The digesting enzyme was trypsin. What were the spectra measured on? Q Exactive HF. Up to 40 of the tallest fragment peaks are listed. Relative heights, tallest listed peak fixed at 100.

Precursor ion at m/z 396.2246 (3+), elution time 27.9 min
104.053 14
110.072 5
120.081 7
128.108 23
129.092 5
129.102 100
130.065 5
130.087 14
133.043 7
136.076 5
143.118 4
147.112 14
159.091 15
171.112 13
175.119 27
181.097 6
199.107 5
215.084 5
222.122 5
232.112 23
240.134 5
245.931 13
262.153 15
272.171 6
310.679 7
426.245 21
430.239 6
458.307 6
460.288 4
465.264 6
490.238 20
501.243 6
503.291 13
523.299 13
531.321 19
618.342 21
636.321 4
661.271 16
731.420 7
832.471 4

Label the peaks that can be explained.
159.091 = immonium W, 175.119 = y1, 240.134 = b2-H2O, 465.264 = y7^2, 490.238 = y3, 618.342 = y4, 731.420 = y5, 832.471 = y6

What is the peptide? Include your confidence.
EKPTIKWER
Probability correct: 99%
Runners-up: none close

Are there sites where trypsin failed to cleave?
1 altogether: after K6.

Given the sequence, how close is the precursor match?
Calc. m/z 396.2241, error +1.1 ppm.